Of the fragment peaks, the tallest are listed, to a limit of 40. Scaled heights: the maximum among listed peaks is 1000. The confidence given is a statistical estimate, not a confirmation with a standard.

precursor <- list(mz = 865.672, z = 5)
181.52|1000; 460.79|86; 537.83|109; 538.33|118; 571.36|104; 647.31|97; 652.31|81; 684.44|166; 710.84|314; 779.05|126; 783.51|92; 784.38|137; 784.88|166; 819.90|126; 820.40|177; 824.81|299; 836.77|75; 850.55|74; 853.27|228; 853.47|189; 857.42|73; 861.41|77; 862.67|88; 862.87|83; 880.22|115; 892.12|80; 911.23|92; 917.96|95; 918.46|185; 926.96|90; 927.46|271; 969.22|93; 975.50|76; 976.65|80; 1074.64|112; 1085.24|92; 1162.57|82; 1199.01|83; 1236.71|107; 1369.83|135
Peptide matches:
- YMFGPHPIPGSHVFALTPLSM[Oxidation]GFVNLKPVVPGHVLVSPLR | 90%
Elemental formula: C205H315N51O48S2 | Theoretical neutral mass: 4323.3217 Da | Matched intensity: 47% | Backbone bonds with an ion: 11 of 39 | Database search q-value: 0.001 | From protein: Bis(5'-adenosyl)-triphosphatase (CHLRE_17g698266v5, A0A2K3CNQ8) | Taxon: Chlamydomonas reinhardtii | Precursor neutral mass: 4323.324 Da | Residues the ladder does not order: Y1-V13, L16-T17, L19-K27, P28-V30, P31-G32, V36-R40
Peaks accounted for:
460.79,y8^2+
537.83,y10^2+
538.33,y10^2+ M+1
571.36,y5
652.31,b12-18^2+
684.44,y6
710.84,b13^2+
783.51,y7
784.38,b14^2+
784.88,b14^2+ M+1
819.90,b15^2+
820.40,b15^2+ M+1
824.81,y23^3+
917.96,b17-18^2+
918.46,b17-18^2+ M+1
926.96,b17^2+
975.50,b18^2+
1074.64,y10
1236.71,y23^2+
1369.83,y13

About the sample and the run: The origin of the sample is Chlamydomonas reinhardtii. Experimental condition: strain: CC-4422 (dhc1b-3, mt+); genotype: dhc1b-3 temperature-sensitive dynein-2 heavy chain mutant; material: cilia; treatment: 34 °C for 10 hours, in situ DSSO cross-linking; medium: Tris-acetate-phosphate (TAP); extract: DSSO cross-linked peptides, size exclusion chromatography fraction; fraction: SEC B2. Proteins were cut into peptides with trypsin. The spectra were recorded on Orbitrap Eclipse.